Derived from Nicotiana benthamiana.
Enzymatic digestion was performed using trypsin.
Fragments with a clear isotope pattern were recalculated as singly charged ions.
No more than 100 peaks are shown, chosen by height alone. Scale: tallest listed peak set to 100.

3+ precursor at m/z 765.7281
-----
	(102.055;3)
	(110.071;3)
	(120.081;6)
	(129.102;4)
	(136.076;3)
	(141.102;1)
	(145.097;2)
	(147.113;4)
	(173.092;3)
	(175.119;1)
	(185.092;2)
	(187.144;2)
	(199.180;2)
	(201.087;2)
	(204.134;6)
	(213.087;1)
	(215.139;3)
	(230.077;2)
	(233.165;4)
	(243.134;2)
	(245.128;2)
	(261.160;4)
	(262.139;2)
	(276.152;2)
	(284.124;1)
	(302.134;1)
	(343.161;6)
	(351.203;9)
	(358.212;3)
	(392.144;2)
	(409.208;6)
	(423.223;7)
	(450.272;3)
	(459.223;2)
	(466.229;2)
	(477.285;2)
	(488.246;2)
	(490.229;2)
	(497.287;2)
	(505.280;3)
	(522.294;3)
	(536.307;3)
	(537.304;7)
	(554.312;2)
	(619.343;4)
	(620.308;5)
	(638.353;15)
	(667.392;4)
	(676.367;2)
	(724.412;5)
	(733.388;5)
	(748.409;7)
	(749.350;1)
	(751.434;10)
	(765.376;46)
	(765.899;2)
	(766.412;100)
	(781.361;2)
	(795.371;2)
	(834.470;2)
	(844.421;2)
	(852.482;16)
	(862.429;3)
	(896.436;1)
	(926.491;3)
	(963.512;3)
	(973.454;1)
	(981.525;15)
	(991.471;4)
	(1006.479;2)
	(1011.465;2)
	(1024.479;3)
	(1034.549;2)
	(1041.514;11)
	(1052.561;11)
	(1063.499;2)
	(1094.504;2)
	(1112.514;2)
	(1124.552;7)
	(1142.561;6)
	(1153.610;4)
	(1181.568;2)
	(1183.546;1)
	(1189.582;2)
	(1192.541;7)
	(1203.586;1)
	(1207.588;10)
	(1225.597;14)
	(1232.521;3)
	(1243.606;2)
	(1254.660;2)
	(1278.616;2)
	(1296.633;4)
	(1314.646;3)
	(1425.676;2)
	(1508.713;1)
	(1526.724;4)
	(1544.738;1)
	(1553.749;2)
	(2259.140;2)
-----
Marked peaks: y1 +K at 147.113 | y2 +G at 204.134 | y3 +F at 351.203 | y4 +V at 450.272 | y5 +S at 537.304 | y6 +T at 638.353 | y7 +L at 751.434 | y8 +T at 852.482 | y9 +E at 981.525 | y10 +A at 1052.561 | y11 +T at 1153.610 | y12 +T at 1254.660 | b2 +IF at 261.160 | b4 +VH at 497.287 | b5 +G at 554.312 | b6 +L at 667.392 | b7 +G at 724.412 | b8 +W(+15.99) at 926.491 | b9 +D at 1041.514 | b10 +T at 1142.561 | b11 +T at 1243.606 | b12 +A at 1314.646 | b14 +ET at 1544.738 | y1-H2O at 129.102 | y8-H2O at 834.470 | y9-H2O at 963.512 | y10-H2O at 1034.549 | y14-H2O at 1553.749 | y16-H2O++ at 862.429 | b10-H2O at 1124.552 | b11-H2O at 1225.597 | b12-H2O at 1296.633 | b13-H2O at 1425.676 | b14-H2O at 1526.724 | a2 at 233.165 | int TA-CO at 145.097 | int TA at 173.092 | int TL-CO at 187.144 | int AE at 201.087 | int TL at 215.139 | int TAE-H2O at 284.124 | int TAE at 302.134 | E immonium at 102.055 | H immonium at 110.071 | F immonium at 120.081
Sequence: IFVHGLGW(+15.99)DTTAETLTSVFGK [0.90]
PTMs: oxidation on W8; Chemical formula: C106H159N25O32; Theoretical neutral mass: 2294.1583 Da; Mass error: +1.8 ppm; Cleavages seen: 18 of 20; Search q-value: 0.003; Neutral mass: 2294.162 Da; Residues the ladder does not order: I1-F2, V3-H4